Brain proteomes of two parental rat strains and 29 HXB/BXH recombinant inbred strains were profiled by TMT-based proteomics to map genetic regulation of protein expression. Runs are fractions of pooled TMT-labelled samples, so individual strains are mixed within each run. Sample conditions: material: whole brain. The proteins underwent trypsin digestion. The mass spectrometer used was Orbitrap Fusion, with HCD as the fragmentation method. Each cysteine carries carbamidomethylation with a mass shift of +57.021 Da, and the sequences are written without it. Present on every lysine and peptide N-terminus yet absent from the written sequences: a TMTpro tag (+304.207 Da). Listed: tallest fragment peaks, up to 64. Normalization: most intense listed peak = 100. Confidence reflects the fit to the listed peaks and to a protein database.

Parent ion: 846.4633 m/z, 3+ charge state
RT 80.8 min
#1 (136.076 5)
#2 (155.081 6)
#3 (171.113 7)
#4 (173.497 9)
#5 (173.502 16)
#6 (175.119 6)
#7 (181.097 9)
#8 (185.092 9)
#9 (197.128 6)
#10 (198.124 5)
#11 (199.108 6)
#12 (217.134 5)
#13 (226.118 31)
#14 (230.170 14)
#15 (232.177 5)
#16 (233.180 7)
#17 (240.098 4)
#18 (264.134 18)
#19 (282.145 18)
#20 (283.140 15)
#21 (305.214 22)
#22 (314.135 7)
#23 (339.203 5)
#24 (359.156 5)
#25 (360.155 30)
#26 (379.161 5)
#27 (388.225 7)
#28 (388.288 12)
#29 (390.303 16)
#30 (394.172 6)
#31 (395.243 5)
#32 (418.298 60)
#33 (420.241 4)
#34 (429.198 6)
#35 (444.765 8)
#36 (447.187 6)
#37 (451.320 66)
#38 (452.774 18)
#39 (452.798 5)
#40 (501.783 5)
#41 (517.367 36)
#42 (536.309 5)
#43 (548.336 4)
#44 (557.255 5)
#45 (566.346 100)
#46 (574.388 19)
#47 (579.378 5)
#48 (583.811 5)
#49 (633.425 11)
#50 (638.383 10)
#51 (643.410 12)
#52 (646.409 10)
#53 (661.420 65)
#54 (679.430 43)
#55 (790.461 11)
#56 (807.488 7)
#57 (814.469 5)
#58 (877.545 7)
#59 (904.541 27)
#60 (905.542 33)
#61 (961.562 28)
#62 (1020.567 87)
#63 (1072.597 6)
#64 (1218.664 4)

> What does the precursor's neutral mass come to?
2536.368 Da, i.e. (m/z − 1.00728) × 3.

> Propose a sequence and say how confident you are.
1) IVGSPFDPTTEQGPQIDK, 99%

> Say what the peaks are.
155.081 [int GP], 171.113 [int PT-CO], 181.097 [int PT-H2O], 185.092 [int SP], 198.124 [int PQ-CO], 199.108 [int PT], 226.118 [int PQ], 283.140 [int QGP], 305.214 [tag ion], 314.135 [int DPT], 339.203 [int PQI], 359.156 [int TEQ], 360.155 [int PFD], 390.303 [a1], 395.243 [y4-H2O²⁺], 418.298 [b1], 429.198 [int PTTE], 447.187 [int SPFD], 451.320 [y1], 452.774 [y5²⁺], 517.367 [b2], 536.309 [y7-H2O²⁺], 548.336 [y2-H2O], 557.255 [int PTTEQ], 566.346 [y2], 574.388 [b3], 633.425 [a4], 643.410 [b4-H2O], 661.420 [b4], 679.430 [y3], 790.461 [y4-NH3], 807.488 [y4], 877.545 [a6], 904.541 [y5], 905.542 [b6], 961.562 [y6], 1020.567 [b7], 1072.597 [y7-NH3], 1218.664 [b9]

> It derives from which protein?
Retinal dehydrogenase 2 (Aldh1a2, Q63639), residues 348 to 365.

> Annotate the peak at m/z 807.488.
m/z 807.488, ion y4, the last 4 residues (QIDK), charge 1+.